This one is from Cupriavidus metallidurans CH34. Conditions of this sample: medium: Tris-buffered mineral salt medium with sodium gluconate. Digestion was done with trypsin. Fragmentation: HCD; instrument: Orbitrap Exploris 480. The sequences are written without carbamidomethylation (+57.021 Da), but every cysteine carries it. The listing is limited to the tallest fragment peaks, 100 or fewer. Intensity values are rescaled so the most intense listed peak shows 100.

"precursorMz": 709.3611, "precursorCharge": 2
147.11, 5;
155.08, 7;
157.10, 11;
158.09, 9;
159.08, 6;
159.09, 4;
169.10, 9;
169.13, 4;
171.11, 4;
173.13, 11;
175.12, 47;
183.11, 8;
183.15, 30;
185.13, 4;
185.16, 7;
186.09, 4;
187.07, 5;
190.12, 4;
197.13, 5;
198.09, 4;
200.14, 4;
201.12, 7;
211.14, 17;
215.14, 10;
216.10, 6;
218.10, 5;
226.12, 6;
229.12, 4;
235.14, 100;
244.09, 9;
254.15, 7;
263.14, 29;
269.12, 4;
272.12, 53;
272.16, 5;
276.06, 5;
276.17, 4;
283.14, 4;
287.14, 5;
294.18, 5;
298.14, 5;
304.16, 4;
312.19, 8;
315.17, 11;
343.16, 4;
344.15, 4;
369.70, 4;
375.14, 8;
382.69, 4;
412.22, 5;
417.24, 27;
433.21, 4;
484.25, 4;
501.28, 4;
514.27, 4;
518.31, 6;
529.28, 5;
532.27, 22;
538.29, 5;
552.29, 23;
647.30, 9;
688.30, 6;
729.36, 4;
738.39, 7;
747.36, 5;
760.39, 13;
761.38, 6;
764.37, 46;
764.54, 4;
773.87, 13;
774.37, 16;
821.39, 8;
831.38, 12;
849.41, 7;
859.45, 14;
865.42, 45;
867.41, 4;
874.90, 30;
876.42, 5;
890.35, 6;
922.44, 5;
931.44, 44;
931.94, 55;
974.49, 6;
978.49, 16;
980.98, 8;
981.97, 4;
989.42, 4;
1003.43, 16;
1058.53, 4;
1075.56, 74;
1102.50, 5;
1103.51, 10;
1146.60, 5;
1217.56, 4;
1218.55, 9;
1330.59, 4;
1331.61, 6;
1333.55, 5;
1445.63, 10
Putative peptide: VGDAPITPDFVMR
Est. probability: 0.99
Theoretical neutral mass: 1416.7071 Da; Mass error: +0.4 ppm; Cleavages seen: 8 of 12; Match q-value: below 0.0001; Species: Cupriavidus metallidurans; Residues the ladder does not order: V1-G2, P8-D9, F10-M12
Ion assignments:
b(2): 157.10
y(1)-17: 158.09
y(1): 175.12
int. GDA: 244.09
b(3): 272.12
int. PIT-18: 294.18
int. PIT: 312.19
a(4): 315.17
b(4): 343.16
y(6)^2: 382.69
y(7)^2: 433.21
y(9)-18^2: 529.28
y(9)^2: 538.29
y(4): 552.29
y(6): 764.37
y(7): 865.42
y(8): 978.49
y(9)-17: 1058.53
y(9): 1075.56
y(10): 1146.60
Likely also present: YVISDATRDEDVLDDLER (3+, m/z 708.67): b(2) 263.14, y(2) 304.16, y(3) 417.24, y(4) 532.27, y(5) 647.30, y(6) 760.39, y(7) 859.45, y(10) 1218.55